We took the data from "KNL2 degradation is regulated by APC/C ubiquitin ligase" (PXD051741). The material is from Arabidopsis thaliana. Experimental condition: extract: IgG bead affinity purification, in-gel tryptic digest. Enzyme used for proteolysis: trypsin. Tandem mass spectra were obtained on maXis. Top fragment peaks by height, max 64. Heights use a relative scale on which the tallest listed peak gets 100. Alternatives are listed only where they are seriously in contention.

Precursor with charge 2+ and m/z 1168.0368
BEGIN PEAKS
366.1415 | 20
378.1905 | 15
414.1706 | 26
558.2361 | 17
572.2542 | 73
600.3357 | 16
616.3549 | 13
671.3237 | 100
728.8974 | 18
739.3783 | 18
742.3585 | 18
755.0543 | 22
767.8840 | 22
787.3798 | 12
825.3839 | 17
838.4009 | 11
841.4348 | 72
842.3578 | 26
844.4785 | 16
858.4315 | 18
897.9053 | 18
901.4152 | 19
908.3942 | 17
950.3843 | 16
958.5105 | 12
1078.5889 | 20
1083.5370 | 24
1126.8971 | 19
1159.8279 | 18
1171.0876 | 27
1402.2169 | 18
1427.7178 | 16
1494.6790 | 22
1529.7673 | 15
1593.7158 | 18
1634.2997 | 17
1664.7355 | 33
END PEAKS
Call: DDVELVAVNDPFITTEYMTY [90%]
PTMs: none
Elemental formula: C105H155N21O37S
Theoretical neutral mass: 2334.0613 Da
Matched intensity: 41%
Backbone bonds with an ion: 6 of 19
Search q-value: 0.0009
Interpreted peaks:
671.3237 → b6
572.2542 → b5
841.4348 → b8
1664.7355 → y14
414.1706 → y3
742.3585 → b7
1593.7158 → y13
1427.7178 → b13